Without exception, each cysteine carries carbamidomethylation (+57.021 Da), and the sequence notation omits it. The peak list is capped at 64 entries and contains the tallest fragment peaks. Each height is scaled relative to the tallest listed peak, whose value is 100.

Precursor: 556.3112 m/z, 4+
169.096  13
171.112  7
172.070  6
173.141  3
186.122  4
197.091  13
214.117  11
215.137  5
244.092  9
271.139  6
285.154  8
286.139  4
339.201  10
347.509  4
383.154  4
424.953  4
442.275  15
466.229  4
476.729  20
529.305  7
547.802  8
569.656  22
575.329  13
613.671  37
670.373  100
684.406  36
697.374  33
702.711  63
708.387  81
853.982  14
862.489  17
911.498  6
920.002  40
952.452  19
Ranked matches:
1) VNGLDQLDKLVRVDQSPIGR	0.90
Mods: none
Theoretical neutral mass: 2221.2179 Da
Precursor error: -1.0 ppm
Bond coverage: 8 of 19
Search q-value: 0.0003
Peak assignments:
169.096  13 [n/a]
171.112  7 [int GL]
172.070  6 [int NG]
173.141  3 [n/a]
186.122  4 [a2]
197.091  13 [b2-NH3]
214.117  11 [b2]
215.137  5 [n/a]
244.092  9 [int DQ]
271.139  6 [b3]
285.154  8 [int NGL]
286.139  4 [int GLD]
339.201  10 [n/a]
347.509  4 [n/a]
383.154  4 [n/a]
424.953  4 [n/a]
442.275  15 [y4]
466.229  4 [n/a]
476.729  20 [n/a]
529.305  7 [y5]
547.802  8 [n/a]
569.656  22 [n/a]
575.329  13 [y15+++]
613.671  37 [y16+++]
670.373  100 [y18+++]
684.406  36 [y12++]
697.374  33 [n/a]
702.711  63 [n/a]
708.387  81 [y19+++]
853.982  14 [y15-NH3++]
862.489  17 [y15++]
911.498  6 [y16-NH3++]
920.002  40 [y16++]
952.452  19 [n/a]

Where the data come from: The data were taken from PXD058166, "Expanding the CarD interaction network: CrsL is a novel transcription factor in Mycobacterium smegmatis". Source species: Mycolicibacterium smegmatis. The protease here was trypsin. How were the spectra acquired? On Orbitrap Fusion Lumos, using HCD.